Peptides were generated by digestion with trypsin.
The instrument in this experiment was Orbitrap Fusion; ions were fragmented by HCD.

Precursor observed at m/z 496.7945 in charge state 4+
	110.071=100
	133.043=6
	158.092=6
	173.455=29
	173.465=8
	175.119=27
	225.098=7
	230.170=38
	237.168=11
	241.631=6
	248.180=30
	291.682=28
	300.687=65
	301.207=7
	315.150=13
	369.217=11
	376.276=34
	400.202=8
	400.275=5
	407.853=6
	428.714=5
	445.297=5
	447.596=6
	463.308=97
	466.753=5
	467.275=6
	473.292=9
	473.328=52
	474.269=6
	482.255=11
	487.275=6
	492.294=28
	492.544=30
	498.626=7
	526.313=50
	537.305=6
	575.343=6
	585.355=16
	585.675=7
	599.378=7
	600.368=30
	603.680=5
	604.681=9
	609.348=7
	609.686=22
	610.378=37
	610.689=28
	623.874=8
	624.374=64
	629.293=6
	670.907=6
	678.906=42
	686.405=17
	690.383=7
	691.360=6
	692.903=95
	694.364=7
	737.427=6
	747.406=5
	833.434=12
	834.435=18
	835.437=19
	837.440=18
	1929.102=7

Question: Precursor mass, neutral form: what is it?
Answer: That works out to 1983.149 Da: (m/z − 1.00728) × 4.

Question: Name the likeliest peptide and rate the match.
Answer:
1. [TMT6plex]-FTSEK[TMT6plex]PVHHSK[TMT6plex] (prob. 0.99)

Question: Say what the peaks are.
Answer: {"Imm-H": 110.071, "int. HS": 225.098, "whole tag": 230.170, "y3-H2O^2": 291.682, "y3^2": 300.687, "y4^2": 369.217, "y1": 376.276, "y2-H2O": 445.297, "y2": 463.308, "y6^2": 467.275, "parent-H2O^4": 492.294, "parent-NH3^4": 492.544, "b5^2": 526.313, "y3": 600.368, "b7^2": 624.374, "b8^2": 692.903, "b4": 694.364, "y4": 737.427}

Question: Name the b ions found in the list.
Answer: b4, b5, b7 and b8.

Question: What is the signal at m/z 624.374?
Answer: The peak at m/z 624.374 is assigned to b7^2, which represents the first 7 residues (FTSEKPV), charge 2+.

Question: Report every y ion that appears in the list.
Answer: y1, y2, y3, y4 and y6.